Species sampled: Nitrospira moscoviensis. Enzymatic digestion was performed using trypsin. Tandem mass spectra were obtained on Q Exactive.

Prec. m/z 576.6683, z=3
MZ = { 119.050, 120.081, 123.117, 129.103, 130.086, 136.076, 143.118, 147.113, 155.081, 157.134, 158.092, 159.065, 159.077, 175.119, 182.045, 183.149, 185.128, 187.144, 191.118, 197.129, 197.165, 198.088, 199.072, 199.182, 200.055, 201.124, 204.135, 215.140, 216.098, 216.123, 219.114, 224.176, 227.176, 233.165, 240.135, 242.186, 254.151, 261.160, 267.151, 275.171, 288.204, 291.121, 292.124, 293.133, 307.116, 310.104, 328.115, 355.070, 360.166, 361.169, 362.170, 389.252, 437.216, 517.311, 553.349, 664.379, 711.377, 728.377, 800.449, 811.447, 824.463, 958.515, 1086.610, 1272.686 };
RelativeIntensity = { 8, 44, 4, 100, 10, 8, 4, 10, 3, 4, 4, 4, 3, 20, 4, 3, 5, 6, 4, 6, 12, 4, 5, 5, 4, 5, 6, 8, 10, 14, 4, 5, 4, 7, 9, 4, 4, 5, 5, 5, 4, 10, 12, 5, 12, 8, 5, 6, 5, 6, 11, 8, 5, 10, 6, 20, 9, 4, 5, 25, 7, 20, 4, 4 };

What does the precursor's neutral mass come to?
The m/z less the proton mass (1.00728), all multiplied by 3, is 1726.983 Da.

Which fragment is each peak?
175.119 -> y1, 288.204 -> y2, 389.252 -> y3, 517.311 -> y4, 664.379 -> y5, 811.447 -> y6, 958.515 -> y7, 1086.610 -> y8, 1272.686 -> y10, 800.449 -> y13(2+), 242.186 -> b2, 158.092 -> y1-NH3, 224.176 -> b2-H2O, 120.081 -> imm(F)

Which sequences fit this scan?
- KLLTGEKFFFQTLR, probability 0.99

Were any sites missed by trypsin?
2 in total, after K1 and K7.

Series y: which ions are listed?
y1, y2, y3, y4, y5, y6, y7, y8, y10 and y13.

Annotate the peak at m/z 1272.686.
The ion y10 gives the peak at m/z 1272.686; it corresponds to the last 10 residues (GEKFFFQTLR), charge 1+.

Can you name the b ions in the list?
b2.